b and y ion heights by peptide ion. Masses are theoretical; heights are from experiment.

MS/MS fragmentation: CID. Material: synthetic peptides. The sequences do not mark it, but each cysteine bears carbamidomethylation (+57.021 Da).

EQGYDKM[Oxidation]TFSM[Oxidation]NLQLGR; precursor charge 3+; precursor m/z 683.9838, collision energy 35
{"mz": 232.1404, "int": 26} y2
{"mz": 258.1085, "int": 3} b2
{"mz": 345.2245, "int": 42} y3
{"mz": 424.2263, "int": 13} y7²⁺
{"mz": 467.7424, "int": 32} y8²⁺
{"mz": 473.2831, "int": 87} y4
{"mz": 541.2766, "int": 42} y9²⁺
{"mz": 558.7369, "int": 6} b9²⁺
{"mz": 586.3671, "int": 26} y5
{"mz": 591.8004, "int": 6} y10²⁺
{"mz": 593.2202, "int": 19} b5
{"mz": 665.3181, "int": 6} y11²⁺
{"mz": 675.7707, "int": 16} b11²⁺
{"mz": 700.4100, "int": 42} y6
{"mz": 729.3656, "int": 19} y12²⁺
{"mz": 732.7921, "int": 3} b12²⁺
{"mz": 786.8791, "int": 45} y13²⁺
{"mz": 789.3342, "int": 16} b13²⁺
{"mz": 847.4454, "int": 19} y7
{"mz": 853.3635, "int": 13} b14²⁺
{"mz": 868.3505, "int": 13} b7
{"mz": 896.9214, "int": 100} y15²⁺
{"mz": 909.9055, "int": 13} b15²⁺
{"mz": 934.4775, "int": 71} y8
{"mz": 938.4162, "int": 3} b16²⁺
{"mz": 1081.5459, "int": 6} y9
{"mz": 1116.4667, "int": 3} b9

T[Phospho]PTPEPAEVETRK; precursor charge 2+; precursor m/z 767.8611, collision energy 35
{"mz": 279.0740, "int": 2} b2
{"mz": 380.1217, "int": 2} b3
{"mz": 404.2616, "int": 4} y3
{"mz": 416.7298, "int": 1} y7²⁺
{"mz": 465.2562, "int": 4} y8²⁺
{"mz": 529.7775, "int": 1} y9²⁺
{"mz": 533.3042, "int": 3} y4
{"mz": 578.3038, "int": 16} y10²⁺
{"mz": 606.2171, "int": 4} b5
{"mz": 628.8277, "int": 75} y11²⁺
{"mz": 632.3726, "int": 3} y5
{"mz": 677.3541, "int": 100} y12²⁺
{"mz": 694.8083, "int": 7} b12²⁺
{"mz": 703.2698, "int": 9} b6
{"mz": 761.4152, "int": 1} y6
{"mz": 903.3495, "int": 1} b8
{"mz": 929.5051, "int": 11} y8
{"mz": 1131.4606, "int": 1} b10
{"mz": 1155.6005, "int": 9} y10

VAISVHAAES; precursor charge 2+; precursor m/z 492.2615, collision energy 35
{"mz": 171.1128, "int": 19} b2
{"mz": 235.0925, "int": 10} y2
{"mz": 284.1969, "int": 10} b3
{"mz": 371.2289, "int": 5} b4
{"mz": 375.2189, "int": 7} b8²⁺
{"mz": 377.1667, "int": 4} y4
{"mz": 407.2087, "int": 58} y8²⁺
{"mz": 439.7402, "int": 100} b9²⁺
{"mz": 442.7273, "int": 4} y9²⁺
{"mz": 470.2973, "int": 3} b5
{"mz": 514.2256, "int": 10} y5
{"mz": 607.3562, "int": 7} b6
{"mz": 613.2940, "int": 12} y6
{"mz": 678.3933, "int": 3} b7
{"mz": 700.3260, "int": 60} y7
{"mz": 749.4304, "int": 46} b8
{"mz": 813.4101, "int": 79} y8
{"mz": 878.4730, "int": 45} b9
{"mz": 884.4472, "int": 7} y9

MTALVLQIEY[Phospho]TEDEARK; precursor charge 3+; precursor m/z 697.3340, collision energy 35
{"mz": 233.0954, "int": 4} b2
{"mz": 304.1326, "int": 3} b3
{"mz": 309.6639, "int": 1} y5²⁺
{"mz": 417.2166, "int": 4} b4
{"mz": 424.7090, "int": 1} y7²⁺
{"mz": 503.2936, "int": 3} y4
{"mz": 516.2850, "int": 8} b5
{"mz": 546.2239, "int": 2} y8²⁺
{"mz": 610.7452, "int": 3} y9²⁺
{"mz": 618.3206, "int": 3} y5
{"mz": 629.3691, "int": 4} b6
{"mz": 667.2872, "int": 9} y10²⁺
{"mz": 731.3165, "int": 10} y11²⁺
{"mz": 757.4277, "int": 3} b7
{"mz": 787.8585, "int": 63} y12²⁺
{"mz": 837.3928, "int": 53} y13²⁺
{"mz": 848.4108, "int": 1} y7
{"mz": 870.5117, "int": 3} b8
{"mz": 929.4533, "int": 100} y15²⁺
{"mz": 972.4446, "int": 4} b16²⁺
{"mz": 979.9772, "int": 34} y16²⁺
{"mz": 1091.4406, "int": 2} y8

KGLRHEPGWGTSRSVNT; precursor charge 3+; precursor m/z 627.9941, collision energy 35
{"mz": 228.1581, "int": 9} b4²⁺
{"mz": 234.1084, "int": 3} y2
{"mz": 288.6586, "int": 3} y5²⁺
{"mz": 296.6875, "int": 4} b5²⁺
{"mz": 299.2078, "int": 4} b3
{"mz": 361.2088, "int": 20} b6²⁺
{"mz": 382.6985, "int": 1} y7²⁺
{"mz": 409.7352, "int": 4} b7²⁺
{"mz": 411.2092, "int": 1} y8²⁺
{"mz": 438.2459, "int": 13} b8²⁺
{"mz": 455.3089, "int": 29} b4
{"mz": 504.2489, "int": 11} y9²⁺
{"mz": 531.2856, "int": 56} b9²⁺
{"mz": 532.7596, "int": 10} y10²⁺
{"mz": 559.7963, "int": 41} b10²⁺
{"mz": 576.3100, "int": 34} y5
{"mz": 581.2860, "int": 100} y11²⁺
{"mz": 592.3678, "int": 17} b5
{"mz": 610.3202, "int": 77} b11²⁺
{"mz": 645.8073, "int": 3} y12²⁺
{"mz": 663.3420, "int": 14} y6
{"mz": 714.3367, "int": 7} y13²⁺
{"mz": 721.4104, "int": 54} b6
{"mz": 731.8867, "int": 4} b13²⁺
{"mz": 764.3897, "int": 17} y7
{"mz": 775.4028, "int": 6} b14²⁺
{"mz": 792.3873, "int": 6} y14²⁺
{"mz": 818.4631, "int": 13} b7
{"mz": 821.4112, "int": 66} y8
{"mz": 824.9370, "int": 27} b15²⁺
{"mz": 848.9293, "int": 6} y15²⁺
{"mz": 875.4846, "int": 6} b8
{"mz": 877.4401, "int": 87} y16²⁺
{"mz": 881.9584, "int": 27} b16²⁺
{"mz": 1007.4905, "int": 10} y9
{"mz": 1064.5120, "int": 7} y10
{"mz": 1161.5647, "int": 16} y11

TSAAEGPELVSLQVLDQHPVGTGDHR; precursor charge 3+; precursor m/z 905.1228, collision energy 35
{"mz": 312.1779, "int": 4} y2
{"mz": 331.1612, "int": 1} b4
{"mz": 460.2038, "int": 3} b5
{"mz": 517.2253, "int": 2} b6
{"mz": 552.2707, "int": 2} y10²⁺
{"mz": 609.7842, "int": 3} y11²⁺
{"mz": 642.2954, "int": 2} y6
{"mz": 666.3262, "int": 2} y12²⁺
{"mz": 715.8604, "int": 3} y13²⁺
{"mz": 743.3206, "int": 1} b8
{"mz": 779.8896, "int": 3} y14²⁺
{"mz": 836.4317, "int": 3} y15²⁺
{"mz": 838.4166, "int": 6} y8
{"mz": 856.4047, "int": 3} b9
{"mz": 879.9478, "int": 16} y16²⁺
{"mz": 929.4819, "int": 14} y17²⁺
{"mz": 938.4760, "int": 1} b18²⁺
{"mz": 955.4731, "int": 2} b10
{"mz": 986.0240, "int": 4} y18²⁺
{"mz": 987.0024, "int": 2} b19²⁺
{"mz": 1036.5366, "int": 1} b20²⁺
{"mz": 1050.5453, "int": 2} y19²⁺
{"mz": 1099.0717, "int": 56} y20²⁺
{"mz": 1103.5341, "int": 4} y10
{"mz": 1115.5712, "int": 2} b22²⁺
{"mz": 1127.5824, "int": 100} y21²⁺
{"mz": 1192.1036, "int": 39} y22²⁺
{"mz": 1201.5953, "int": 6} b24²⁺
{"mz": 1227.6222, "int": 18} y23²⁺
{"mz": 1263.1407, "int": 10} y24²⁺

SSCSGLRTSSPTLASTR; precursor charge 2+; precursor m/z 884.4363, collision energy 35
{"mz": 276.1666, "int": 2} y2
{"mz": 363.1987, "int": 12} y3
{"mz": 434.2358, "int": 14} y4
{"mz": 479.1555, "int": 2} b5
{"mz": 512.2299, "int": 5} b10²⁺
{"mz": 547.3198, "int": 12} y5
{"mz": 588.8202, "int": 5} y11²⁺
{"mz": 592.2396, "int": 2} b6
{"mz": 611.2800, "int": 5} b12²⁺
{"mz": 645.3622, "int": 5} y12²⁺
{"mz": 648.3675, "int": 5} y6
{"mz": 673.8730, "int": 17} y13²⁺
{"mz": 703.3406, "int": 7} b14²⁺
{"mz": 717.3890, "int": 24} y14²⁺
{"mz": 745.4203, "int": 55} y7
{"mz": 746.8566, "int": 17} b15²⁺
{"mz": 748.3406, "int": 29} b7
{"mz": 797.3805, "int": 17} b16²⁺
{"mz": 832.4523, "int": 40} y8
{"mz": 840.9203, "int": 10} y16²⁺
{"mz": 849.3883, "int": 17} b8
{"mz": 919.4843, "int": 55} y9
{"mz": 936.4203, "int": 12} b9
{"mz": 1020.5320, "int": 100} y10
{"mz": 1023.4524, "int": 36} b10
{"mz": 1221.5529, "int": 14} b12
{"mz": 1334.6368, "int": 29} b13
{"mz": 1405.6740, "int": 38} b14
{"mz": 1492.7061, "int": 14} b15
{"mz": 1593.8013, "int": 21} y15